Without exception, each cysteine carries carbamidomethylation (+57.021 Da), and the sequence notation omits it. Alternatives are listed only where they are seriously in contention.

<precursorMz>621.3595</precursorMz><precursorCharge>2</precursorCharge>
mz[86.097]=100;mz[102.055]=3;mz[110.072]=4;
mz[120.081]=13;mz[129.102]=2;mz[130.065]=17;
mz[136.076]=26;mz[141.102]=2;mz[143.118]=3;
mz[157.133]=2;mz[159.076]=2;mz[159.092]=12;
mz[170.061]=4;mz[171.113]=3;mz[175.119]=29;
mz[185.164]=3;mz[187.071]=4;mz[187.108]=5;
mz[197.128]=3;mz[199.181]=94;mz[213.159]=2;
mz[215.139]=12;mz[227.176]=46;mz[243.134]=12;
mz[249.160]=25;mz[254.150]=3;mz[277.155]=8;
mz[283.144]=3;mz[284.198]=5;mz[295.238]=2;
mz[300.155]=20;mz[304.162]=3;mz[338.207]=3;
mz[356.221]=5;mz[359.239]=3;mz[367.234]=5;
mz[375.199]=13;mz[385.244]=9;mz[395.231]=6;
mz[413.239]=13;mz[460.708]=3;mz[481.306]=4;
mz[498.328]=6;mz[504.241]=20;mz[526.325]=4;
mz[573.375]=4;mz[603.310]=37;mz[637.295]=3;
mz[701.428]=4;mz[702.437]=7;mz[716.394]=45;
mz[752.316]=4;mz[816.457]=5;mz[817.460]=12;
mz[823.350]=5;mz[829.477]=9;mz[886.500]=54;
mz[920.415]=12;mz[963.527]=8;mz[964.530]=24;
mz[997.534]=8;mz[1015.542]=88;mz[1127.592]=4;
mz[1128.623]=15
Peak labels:
Imm-L/I: 86.097
Imm-E: 102.055
GL-CO internal: 143.118
EG-CO internal: 159.076
GL internal: 171.113
y_1: 175.119
LV-CO internal: 185.164
EG internal: 187.071
a_2: 199.181
LV internal: 213.159
LE-CO internal: 215.139
b_2: 227.176
LE internal: 243.134
GLL internal: 284.198
LEG internal: 300.155
y_2: 304.162
b_3-H2O: 338.207
b_3: 356.221
y_3: 375.199
a_4: 385.244
b_4-H2O: 395.231
b_4: 413.239
a_5: 498.328
y_4: 504.241
b_5: 526.325
y_5: 603.310
y_6: 716.394
y_7: 829.477
y_8: 886.500
y_9-H2O: 997.534
y_9: 1015.542
y_10: 1128.623
Candidate: ILEGLLVEAER [almost certain]
Chemical formula: C55H96N14O18
Calculated monoisotopic mass: 1240.7027 Da
Precursor error: +1.4 ppm
Bond coverage: 10 of 10
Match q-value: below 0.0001
Protein match: Pup--protein ligase (pafA, Q0RLT2)
Taxon: Frankia alni
Precursor neutral mass: 1240.704 Da
Looks chimeric with: LYFDQTLLAR (2+), giving b_2 277.155, y_3 359.239, y_5 573.375, y_6 701.428, y_7 816.457, y_8 963.527

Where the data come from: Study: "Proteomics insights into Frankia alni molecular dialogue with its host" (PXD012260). Organism of origin: Frankia alni ACN14a. Proteins briefly run into SDS-PAGE, excised as a single band, trypsin-digested; peptides analysed by nanoLC-MS/MS on a Q Exactive HF. Experimental condition: strain: ACN14a. Peptides were generated by digestion with trypsin.